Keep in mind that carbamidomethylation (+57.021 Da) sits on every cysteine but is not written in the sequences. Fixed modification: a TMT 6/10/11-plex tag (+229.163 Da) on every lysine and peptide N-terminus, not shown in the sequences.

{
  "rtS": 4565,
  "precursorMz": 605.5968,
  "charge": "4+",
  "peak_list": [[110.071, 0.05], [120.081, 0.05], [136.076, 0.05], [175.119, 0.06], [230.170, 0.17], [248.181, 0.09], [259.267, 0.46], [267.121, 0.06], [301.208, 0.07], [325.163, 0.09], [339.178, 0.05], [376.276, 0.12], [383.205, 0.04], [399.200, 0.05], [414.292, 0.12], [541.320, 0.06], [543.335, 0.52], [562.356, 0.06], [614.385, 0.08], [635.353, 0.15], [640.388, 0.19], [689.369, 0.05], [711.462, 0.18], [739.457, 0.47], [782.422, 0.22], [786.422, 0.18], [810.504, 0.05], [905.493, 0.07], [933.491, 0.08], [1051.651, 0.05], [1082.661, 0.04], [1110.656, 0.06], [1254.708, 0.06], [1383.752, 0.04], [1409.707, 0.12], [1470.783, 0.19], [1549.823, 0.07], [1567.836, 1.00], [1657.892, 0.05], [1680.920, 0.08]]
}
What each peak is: 175.119 is y1 +R, 635.353 is y5, 782.422 is y6 +F, 1254.708 is y8 +KD, 1383.752 is y9 +E, 1470.783 is y10 +S, 1567.836 is y11 +P, 1680.920 is y12 +I, 301.208 is b1 +A, 414.292 is b2 +L, 543.335 is b3 +E, 640.388 is b4 +P, 739.457 is b5 +V, 383.205 is y6-NH3(2+), 1549.823 is y11-H2O, 711.462 is a5, 689.369 is int(SEKD), 786.422 is int(PSEKD), 933.491 is int(PSEKDF), 120.081 is F immonium, 136.076 is Y immonium, 230.170 is tag ion
Call: ALEPVIPSEKDFPYTVR
Posterior probability: 99%
Modifications: only the fixed ones; Error: +0.7 ppm; Explained intensity: 71%; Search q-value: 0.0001; Species: Bacillus subtilis; Neutral mass: 2418.358 Da; Stretches of unproven order: K10-D11, P13-V16

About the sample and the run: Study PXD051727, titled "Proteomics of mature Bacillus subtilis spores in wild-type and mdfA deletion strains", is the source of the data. Species: Bacillus subtilis PY79. Conditions of this sample: strain: PY79; material: mature spores; extract: high pH reversed-phase peptide fraction; fraction: 5. Digestion was done with trypsin. Mass spectrometer: Orbitrap Fusion.